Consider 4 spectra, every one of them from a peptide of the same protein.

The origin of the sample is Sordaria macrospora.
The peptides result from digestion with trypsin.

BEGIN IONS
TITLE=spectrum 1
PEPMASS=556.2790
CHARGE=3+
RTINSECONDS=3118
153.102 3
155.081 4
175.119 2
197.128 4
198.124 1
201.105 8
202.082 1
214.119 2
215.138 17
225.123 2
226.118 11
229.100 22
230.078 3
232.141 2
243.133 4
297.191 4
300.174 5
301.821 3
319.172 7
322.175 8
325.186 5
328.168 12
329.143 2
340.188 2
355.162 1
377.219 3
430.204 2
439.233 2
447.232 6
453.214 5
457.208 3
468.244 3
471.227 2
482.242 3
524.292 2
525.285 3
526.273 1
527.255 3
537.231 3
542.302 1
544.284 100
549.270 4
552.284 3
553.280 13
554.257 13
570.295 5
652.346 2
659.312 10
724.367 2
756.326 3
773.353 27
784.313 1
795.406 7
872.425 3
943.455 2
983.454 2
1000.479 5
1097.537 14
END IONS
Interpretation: ELPMVPGAVNDPQSGR
Confidence: 0.99
Labelled peaks: y5 544.28 | y7 773.35 | int. PM 229.10 | a2 215.14 | y11 1097.54 | int. PMVPGA 553.28 | int. PGAVND 554.26 | int. PMV 328.17 | int. PQ 226.12 | y6 659.31 | int. PM-CO 201.11 | b3-H2O 322.18 | b8 795.41 | y3 319.17 | y4 447.23 | int. VPGA 325.19 | b5 570.30 | b4-H2O 453.21 | y10 1000.48 | int. VP 197.13 | y11^2 549.27 | int. PG 155.08 | b2 243.13 | int. PMVPG 482.24 | y7-NH3 756.33 | y5-NH3 527.26 | y8 872.43 | int. ND 230.08 | b5-H2O 552.28 | int. PGAVN 439.23 | y1 175.12 | int. VN 214.12 | b3 340.19 | b4 471.23 | b2-H2O 225.12 | y2 232.14 | int. VND 329.14 | y4-NH3 430.20 | b7 724.37 | y10-NH3 983.45 | y9 943.46 | int. ND-CO 202.08 | y5-H2O 526.27 | a5 542.30 | int. PQ-CO 198.12

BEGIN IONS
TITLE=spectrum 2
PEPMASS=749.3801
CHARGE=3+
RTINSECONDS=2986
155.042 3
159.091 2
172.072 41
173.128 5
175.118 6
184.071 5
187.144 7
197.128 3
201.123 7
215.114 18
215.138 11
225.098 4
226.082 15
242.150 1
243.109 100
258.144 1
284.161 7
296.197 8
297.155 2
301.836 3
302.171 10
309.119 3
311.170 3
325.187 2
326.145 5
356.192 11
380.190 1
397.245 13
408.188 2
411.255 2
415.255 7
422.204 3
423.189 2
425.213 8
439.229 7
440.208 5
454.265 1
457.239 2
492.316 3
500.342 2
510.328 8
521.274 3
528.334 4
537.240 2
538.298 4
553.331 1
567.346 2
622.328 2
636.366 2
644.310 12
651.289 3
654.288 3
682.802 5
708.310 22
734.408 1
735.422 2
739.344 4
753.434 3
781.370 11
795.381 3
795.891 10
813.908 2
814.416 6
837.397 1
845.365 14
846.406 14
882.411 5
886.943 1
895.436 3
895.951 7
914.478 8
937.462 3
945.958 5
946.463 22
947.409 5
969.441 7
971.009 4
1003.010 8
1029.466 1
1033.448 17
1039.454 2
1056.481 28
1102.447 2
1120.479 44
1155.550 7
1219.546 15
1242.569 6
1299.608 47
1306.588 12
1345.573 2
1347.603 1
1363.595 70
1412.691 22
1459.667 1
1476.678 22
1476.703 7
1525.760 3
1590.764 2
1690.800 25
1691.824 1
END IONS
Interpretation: NGAITVTLLGSVSSTHGNSM(+15.99)GAR
Confidence: 0.99
Labelled peaks: b3 243.11 | y14 1363.60 | y14-CH4SO 1299.61 | y11 1120.48 | b2 172.07 | y11-CH4SO 1056.48 | y17 1690.80 | y15-CH4SO 1412.69 | y15 1476.68 | y7 708.31 | a3 215.11 | y10 1033.45 | y12 1219.55 | b3-NH3 226.08 | y8 845.37 | y7-CH4SO 644.31 | y13 1306.59 | b4 356.19 | int. IT 215.14 | y8-CH4SO 781.37 | int. TVT 302.17 | b5-H2O 439.23 | y12-CH4SO 1155.55 | y10-CH4SO 969.44 | int. TVT-H2O 284.16 | int. TV 201.12 | int. ITVT 415.26 | int. IT-CO 187.14 | y1 175.12 | b5-NH3 440.21 | int. TV-CO 173.13 | y19^2 945.96 | y6^2 326.15 | y9-CH4SO 882.41 | b6-H2O 538.30 | b3-H2O 225.10 | y6 651.29 | y16^2 795.38 | y18^2 895.44 | y19-NH3^2 937.46 | int. IT-H2O 197.13 | b2-NH3 155.04 | y16-CH4SO 1525.76 | b5 457.24 | y8^2 423.19 | y14-H2O 1345.57 | y5 537.24 | int. GAI 242.15 | y15-NH3 1459.67 | y17-NH3^2 837.40 | int. LGS 258.14 | y18-NH3^2 886.94

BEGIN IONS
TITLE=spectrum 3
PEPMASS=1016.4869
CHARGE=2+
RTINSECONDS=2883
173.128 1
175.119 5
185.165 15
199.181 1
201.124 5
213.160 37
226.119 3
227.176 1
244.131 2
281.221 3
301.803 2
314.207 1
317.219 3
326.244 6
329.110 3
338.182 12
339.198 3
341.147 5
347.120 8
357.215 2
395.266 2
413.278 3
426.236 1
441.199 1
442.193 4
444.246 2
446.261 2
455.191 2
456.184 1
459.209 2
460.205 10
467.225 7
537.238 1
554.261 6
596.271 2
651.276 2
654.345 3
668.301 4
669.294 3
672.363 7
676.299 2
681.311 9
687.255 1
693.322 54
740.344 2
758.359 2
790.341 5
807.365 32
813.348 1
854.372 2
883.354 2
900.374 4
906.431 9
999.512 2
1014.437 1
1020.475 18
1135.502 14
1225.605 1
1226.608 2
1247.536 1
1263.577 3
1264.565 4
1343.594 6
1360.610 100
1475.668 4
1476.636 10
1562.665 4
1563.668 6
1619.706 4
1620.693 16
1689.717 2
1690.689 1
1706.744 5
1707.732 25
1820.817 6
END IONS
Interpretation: VLISGSDPQDNVNPEEYR
Confidence: 0.99
Labelled peaks: y11 1360.61 | y5 693.32 | b2 213.16 | y6 807.37 | y8 1020.48 | a2 185.17 | y9 1135.50 | y2 338.18 | y7 906.43 | int. SGSD 347.12 | y3 467.23 | b7 672.36 | int. PQDNV 554.26 | b3 326.24 | y13 iso1 1563.67 | y11-NH3 1343.59 | int. IS 201.12 | y15 1706.74 | int. DPQ 341.15 | y1 175.12 | y6-NH3 790.34 | y13 1562.67 | int. PQDNVN 668.30 | y14 1619.71 | int. PQ 226.12 | b7-H2O 654.35 | b4 413.28 | y10 1263.58 | y15-NH3 1689.72 | y4 596.27 | b4-H2O 395.27 | int. PQDN 455.19 | y5-NH3 676.30 | b12 iso1 1226.61 | int. LIS 314.21 | int. LI 227.18 | b12 1225.61 | int. LI-CO 199.18 | int. IS-CO 173.13

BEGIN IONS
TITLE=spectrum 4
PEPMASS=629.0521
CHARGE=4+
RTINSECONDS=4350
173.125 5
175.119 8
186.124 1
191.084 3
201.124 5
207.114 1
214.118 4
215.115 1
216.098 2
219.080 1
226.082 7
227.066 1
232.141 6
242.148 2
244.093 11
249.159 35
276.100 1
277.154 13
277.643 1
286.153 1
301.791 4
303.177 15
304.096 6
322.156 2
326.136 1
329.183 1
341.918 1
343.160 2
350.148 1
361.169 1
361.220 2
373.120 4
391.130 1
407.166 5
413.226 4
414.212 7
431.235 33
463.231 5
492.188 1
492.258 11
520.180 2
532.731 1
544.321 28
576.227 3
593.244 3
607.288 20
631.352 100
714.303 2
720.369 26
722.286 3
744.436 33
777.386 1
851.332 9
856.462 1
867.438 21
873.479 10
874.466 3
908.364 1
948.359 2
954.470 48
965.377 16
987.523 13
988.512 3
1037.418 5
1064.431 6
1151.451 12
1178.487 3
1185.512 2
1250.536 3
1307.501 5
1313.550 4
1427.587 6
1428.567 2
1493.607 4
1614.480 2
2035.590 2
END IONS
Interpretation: LYWPGHDWEENVNELSLQAGR
Confidence: 0.99
Labelled peaks: y6 631.35 | a2 249.16 | y4 431.24 | y7 744.44 | y5 544.32 | y3 303.18 | b2 277.15 | y9 987.52 | int. EN 244.09 | y8 873.48 | y1 175.12 | y4-NH3 414.21 | int. EN-H2O 226.08 | y2 232.14 | b11 1427.59 | int. LS 201.12 | int. PGHD 407.17 | b3 463.23 | b10 1313.55 | int. NV 214.12 | y4-H2O 413.23 | int. PGHDWE 722.29 | int. PGHDW 593.24 | int. EN-CO 216.10 | int. YW-CO 322.16 | b11^2 714.30 | int. LQ 242.15 | int. ENV 343.16 | y2-NH3 215.12 | int. SLQ 329.18 | int. NV-CO 186.12 | int. YW 350.15 | y3-NH3 286.15
Likely also present: DGMSFLDMSVR (2+, m/z 629.28): b3 304.10 | y3 361.22 | b4 391.13 | y4 492.26 | y5 607.29 | y6 720.37 | y7 867.44 | y8 954.47

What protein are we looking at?
WSC domain-containing protein (SMACR_04850, A0A8S8ZXU5).

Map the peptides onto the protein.
LYWPGHDWEENVNELSLQAGR (490-510), ELPMVPGAVNDPQSGR (597-612), VLISGSDPQDNVNPEEYR (746-763), NGAITVTLLGSVSSTHGNSMGAR (805-827).

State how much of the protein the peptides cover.
78/895 residues (9%).